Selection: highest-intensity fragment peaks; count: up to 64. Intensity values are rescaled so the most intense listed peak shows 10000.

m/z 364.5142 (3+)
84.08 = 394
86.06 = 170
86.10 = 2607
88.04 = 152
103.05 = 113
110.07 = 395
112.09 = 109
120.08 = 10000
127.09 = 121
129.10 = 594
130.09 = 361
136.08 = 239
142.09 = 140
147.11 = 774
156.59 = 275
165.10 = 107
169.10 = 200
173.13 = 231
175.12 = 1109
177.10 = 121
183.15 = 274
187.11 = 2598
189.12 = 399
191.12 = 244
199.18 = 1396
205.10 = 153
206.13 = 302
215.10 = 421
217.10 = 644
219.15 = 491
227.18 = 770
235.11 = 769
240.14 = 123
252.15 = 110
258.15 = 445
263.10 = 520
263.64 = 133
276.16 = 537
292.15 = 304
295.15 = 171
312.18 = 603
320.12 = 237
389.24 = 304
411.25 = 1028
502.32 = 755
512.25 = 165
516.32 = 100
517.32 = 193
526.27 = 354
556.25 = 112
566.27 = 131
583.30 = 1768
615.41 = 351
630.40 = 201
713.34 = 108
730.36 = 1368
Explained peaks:
mz,ion
175.12,y1 +R
312.18,y2 +H
156.59,y2^2+
411.25,y3 +V
206.13,y3^2+
526.27,y4 +D
263.64,y4^2+
583.30,y5 +G
292.15,y5^2+
730.36,y6 +F
263.10,b2 +FD
295.15,y2-17
713.34,y6-17
235.11,a2
177.10,internal-FG-28
187.11,internal-DV-28
205.10,internal-FG
215.10,internal-DV
320.12,internal-FGD
88.04,immonium D
110.07,immonium H
112.09,immonium R-17
120.08,immonium F
Call: FDVFGDVHR [firm, 99%]
Chemical formula: C50H70N14O14
Calculated monoisotopic mass: 1090.5196 Da
Precursor mass error: +1.1 ppm
Explained intensity: 63%
Bond coverage: 7 of 8
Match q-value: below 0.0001
Residues whose order the peaks leave open: F1-D2

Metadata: The study covers Caenorhabditis elegans and Homo sapiens. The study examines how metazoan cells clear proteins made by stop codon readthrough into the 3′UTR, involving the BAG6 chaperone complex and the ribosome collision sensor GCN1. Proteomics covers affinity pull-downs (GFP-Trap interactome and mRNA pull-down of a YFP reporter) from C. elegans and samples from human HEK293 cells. Protease: trypsin. Peptides were fragmented with HCD and the spectra were recorded on Q Exactive HF.